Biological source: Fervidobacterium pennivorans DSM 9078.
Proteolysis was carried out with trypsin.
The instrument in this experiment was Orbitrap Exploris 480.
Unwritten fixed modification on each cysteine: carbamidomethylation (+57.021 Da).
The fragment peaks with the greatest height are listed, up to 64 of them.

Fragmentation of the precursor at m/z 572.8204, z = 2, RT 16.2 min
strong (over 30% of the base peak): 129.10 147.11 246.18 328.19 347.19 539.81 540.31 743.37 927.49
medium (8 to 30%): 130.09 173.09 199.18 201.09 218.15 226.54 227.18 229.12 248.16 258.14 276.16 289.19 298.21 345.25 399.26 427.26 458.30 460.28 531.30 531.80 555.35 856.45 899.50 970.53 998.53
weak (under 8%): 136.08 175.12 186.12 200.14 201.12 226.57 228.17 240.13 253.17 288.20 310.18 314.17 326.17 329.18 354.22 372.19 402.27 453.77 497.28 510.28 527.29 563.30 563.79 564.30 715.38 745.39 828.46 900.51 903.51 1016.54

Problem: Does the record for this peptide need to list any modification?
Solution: None to report.

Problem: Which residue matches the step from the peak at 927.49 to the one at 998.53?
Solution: A residue mass of 71.04, that of alanine (A), matches the observed gap of 71.04.

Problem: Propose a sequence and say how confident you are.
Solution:
- IREQSEIAAK (almost certain)

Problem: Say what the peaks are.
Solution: 147.11 = y1, 218.15 = y2, 289.19 = y3, 402.27 = y4, 527.29 = b4, 743.37 = b6, 372.19 = b6²⁺, 856.45 = b7, 927.49 = b8, 998.53 = b9, 129.10 = y1-H2O, 130.09 = y1-NH3, 200.14 = y2-H2O, 201.12 = y2-NH3, 253.17 = b2-NH3, 715.38 = a6, 828.46 = a7, 899.50 = a8, 970.53 = a9, 314.17 = int EIA